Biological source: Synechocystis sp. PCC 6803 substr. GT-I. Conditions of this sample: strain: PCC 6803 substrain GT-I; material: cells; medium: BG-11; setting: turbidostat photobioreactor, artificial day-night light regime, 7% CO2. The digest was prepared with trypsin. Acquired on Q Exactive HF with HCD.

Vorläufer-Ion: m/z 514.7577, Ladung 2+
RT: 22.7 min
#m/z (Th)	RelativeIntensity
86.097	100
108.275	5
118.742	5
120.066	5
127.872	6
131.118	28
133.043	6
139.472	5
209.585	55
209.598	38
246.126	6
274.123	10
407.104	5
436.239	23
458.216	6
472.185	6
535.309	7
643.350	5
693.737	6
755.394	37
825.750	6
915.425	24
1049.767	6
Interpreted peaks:
- y4, 436.239
- y5, 535.309
- y7, 755.394
- y8, 915.425
- y8^2, 458.216
- b2, 274.123
- a2, 246.126
- Imm-L/I, 86.097
- Imm-C(cam), 133.043
Proposed sequence: IC[Carbamidomethyl]GYVTSTK [high]
PTMs: carbamidomethylation on C2
Chemical formula: C44H73N11O15S
Precursor error: +0.0 ppm
Explained intensity: 55%
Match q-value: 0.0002
Protein match: Sll0822 protein (sll0822, Q55432)
Organism: Synechocystis sp.
Neutral mass: 1027.501 Da
Stretches of unproven order: G3-Y4, T6-K9